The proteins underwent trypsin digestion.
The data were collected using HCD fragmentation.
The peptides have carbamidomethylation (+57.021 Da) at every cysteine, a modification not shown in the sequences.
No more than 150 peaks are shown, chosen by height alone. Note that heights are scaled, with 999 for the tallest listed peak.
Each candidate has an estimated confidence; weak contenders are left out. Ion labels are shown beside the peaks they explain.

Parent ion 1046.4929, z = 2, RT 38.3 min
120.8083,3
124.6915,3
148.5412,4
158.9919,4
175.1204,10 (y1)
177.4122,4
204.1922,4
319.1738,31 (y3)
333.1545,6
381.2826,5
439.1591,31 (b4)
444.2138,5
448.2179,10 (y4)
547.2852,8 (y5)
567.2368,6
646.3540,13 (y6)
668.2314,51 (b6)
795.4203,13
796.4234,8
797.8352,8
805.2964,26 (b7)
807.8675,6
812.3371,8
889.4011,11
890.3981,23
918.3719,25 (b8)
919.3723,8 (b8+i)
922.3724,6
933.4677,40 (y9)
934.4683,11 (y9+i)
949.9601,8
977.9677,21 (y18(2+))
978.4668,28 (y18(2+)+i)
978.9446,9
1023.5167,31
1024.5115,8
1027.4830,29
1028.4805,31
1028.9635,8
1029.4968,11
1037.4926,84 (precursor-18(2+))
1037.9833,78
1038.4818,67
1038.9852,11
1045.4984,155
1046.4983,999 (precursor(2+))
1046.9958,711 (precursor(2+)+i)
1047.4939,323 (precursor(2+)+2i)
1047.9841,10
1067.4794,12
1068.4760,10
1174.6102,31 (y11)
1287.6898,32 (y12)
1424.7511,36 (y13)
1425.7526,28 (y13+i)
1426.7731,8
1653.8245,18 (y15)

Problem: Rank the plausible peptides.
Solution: HGEDNDHLQLSAEVVEGSR 0.99

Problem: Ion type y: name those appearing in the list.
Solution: y1, y3, y4, y5, y6, y9, y11, y12, y13, y15 and y18.

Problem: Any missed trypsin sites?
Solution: No missed cleavages.